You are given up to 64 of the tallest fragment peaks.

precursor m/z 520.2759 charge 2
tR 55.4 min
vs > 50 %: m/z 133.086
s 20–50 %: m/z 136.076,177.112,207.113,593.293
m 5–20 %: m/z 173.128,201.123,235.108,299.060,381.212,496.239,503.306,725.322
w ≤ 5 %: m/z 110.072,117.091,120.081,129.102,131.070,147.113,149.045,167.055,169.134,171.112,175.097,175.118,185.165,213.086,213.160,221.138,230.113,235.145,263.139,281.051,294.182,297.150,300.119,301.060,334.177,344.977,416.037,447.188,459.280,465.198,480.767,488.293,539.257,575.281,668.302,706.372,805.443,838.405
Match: AYVLPN(deam)SFK, 99%
Chemical formula: C50H74N10O14
Theoretical neutral mass: 1038.5386 Da
Explained intensity: 36%
Residues whose order the peaks leave open: A1-Y2
Ion assignments:
- immonium F, 120.081
- y1-H2O, 129.102
- immonium Y, 136.076
- y1, 147.113
- a2, 207.113
- b2, 235.108
- y2, 294.182
- y5^2, 297.150
- internal PN(deam)S, 300.119
- b3, 334.177
- y3, 381.212
- internal PN(deam)SF, 447.188
- y4, 496.239
- y5-H2O, 575.281
- y5, 593.293
- y6, 706.372
- y7, 805.443

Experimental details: The digesting enzyme was trypsin. Peptides were fragmented with HCD and the spectra were recorded on Q Exactive HF.